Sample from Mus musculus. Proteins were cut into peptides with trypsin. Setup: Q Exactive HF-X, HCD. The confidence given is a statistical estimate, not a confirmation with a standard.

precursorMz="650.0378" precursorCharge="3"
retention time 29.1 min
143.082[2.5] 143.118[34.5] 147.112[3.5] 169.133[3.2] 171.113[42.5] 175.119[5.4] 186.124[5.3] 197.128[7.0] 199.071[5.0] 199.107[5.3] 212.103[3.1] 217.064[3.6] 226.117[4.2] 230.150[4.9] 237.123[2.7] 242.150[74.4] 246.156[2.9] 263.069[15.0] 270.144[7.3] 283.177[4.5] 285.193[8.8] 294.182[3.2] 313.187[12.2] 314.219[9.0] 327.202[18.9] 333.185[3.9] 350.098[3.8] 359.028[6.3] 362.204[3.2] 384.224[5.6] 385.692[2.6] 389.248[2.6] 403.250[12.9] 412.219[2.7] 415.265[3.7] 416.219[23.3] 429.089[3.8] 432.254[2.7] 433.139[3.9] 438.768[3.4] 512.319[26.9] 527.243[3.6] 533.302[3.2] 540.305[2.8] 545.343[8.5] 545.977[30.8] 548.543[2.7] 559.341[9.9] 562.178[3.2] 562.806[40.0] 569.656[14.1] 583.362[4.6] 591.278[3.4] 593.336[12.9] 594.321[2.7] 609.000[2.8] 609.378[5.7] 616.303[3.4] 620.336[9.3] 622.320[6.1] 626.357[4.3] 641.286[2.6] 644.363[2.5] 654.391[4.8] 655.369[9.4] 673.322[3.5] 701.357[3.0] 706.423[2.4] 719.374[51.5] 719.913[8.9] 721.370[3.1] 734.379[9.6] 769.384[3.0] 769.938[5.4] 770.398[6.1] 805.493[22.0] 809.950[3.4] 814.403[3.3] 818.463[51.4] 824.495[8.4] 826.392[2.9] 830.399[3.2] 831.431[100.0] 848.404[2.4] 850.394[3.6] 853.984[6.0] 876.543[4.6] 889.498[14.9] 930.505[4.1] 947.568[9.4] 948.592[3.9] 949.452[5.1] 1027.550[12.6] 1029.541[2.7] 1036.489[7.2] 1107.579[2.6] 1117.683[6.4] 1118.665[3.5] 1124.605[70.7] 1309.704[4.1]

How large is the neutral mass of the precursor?
It is 1947.092 Da, since (m/z − 1.00728) × 3 gives that value.

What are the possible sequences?
AVAAPTKGKPPVPNSTVSAR
Conf.: confident, 99%

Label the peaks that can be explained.
ion	m/z
internal-AA	143.082
a2	143.118
internal-PV-28	169.133
b2	171.113
y1	175.119
internal-KG	186.124
internal-PV	197.128
internal-PT	199.107
internal-PN	212.103
internal-TK	230.150
b3	242.150
y2	246.156
internal-APT	270.144
internal-GKP	283.177
a4	285.193
internal-PPV	294.182
b4	313.187
internal-KGK	314.219
internal-PTK	327.202
y3	333.185
internal-PTKG	384.224
internal-TKGK	415.265
y8^2	416.219
y4	432.254
internal-PTKGK	512.319
y5	533.302
b12^2	559.341
y11^2	562.806
y17^3	569.656
y18^3	593.336
y6	620.336
y19^3	626.357
precursor-17^3	644.363
y13^2	655.369
y7	734.379
y15^2	769.938
y16-17^2	809.950
y8-17	814.403
y16^2	818.463
b9	824.495
y8	831.431
y17^2	853.984
y18^2	889.498
y9	930.505
y10	1027.550
y11-17	1107.579
b12	1117.683
y11	1124.605
y13	1309.704